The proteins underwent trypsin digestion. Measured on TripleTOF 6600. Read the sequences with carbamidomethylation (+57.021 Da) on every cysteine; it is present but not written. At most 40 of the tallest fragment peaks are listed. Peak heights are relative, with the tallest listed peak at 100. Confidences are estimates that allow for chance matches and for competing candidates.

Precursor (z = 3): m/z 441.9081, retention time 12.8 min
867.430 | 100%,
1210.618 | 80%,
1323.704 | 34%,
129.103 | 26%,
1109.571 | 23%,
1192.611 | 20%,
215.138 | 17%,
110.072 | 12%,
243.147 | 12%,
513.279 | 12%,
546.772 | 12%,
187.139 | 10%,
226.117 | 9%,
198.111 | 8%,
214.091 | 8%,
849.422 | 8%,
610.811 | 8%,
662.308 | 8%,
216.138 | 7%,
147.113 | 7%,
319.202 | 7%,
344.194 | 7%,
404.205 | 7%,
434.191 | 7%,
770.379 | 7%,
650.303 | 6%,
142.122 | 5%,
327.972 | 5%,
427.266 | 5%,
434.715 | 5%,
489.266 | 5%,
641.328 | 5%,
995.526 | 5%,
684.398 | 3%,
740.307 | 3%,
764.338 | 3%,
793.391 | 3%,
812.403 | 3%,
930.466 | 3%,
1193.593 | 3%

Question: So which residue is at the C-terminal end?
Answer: K = lysine.

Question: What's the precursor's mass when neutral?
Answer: Taking the proton mass 1.00728 off the m/z and then multiplying by 3 gives 1322.702 Da.

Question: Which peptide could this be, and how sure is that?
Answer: LTNKPEQGHTAK
Chance of being right: 90%
Lower-ranked matches: none in contention

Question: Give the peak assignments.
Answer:
  110.072 imm H
  129.103 y1-H2O
  147.113 y1
  215.138 b2
  243.147 int(NK)
  319.202 y3
  344.194 int(TNK)
  489.266 y9-H2O^2
  513.279 y5
  546.772 y10-NH3^2
  641.328 y6
  770.379 y7
  849.422 y8-H2O
  867.430 y8
  995.526 y9
  1109.571 y10
  1192.611 y11-H2O
  1193.593 y11-NH3
  1210.618 y11
  1323.704 p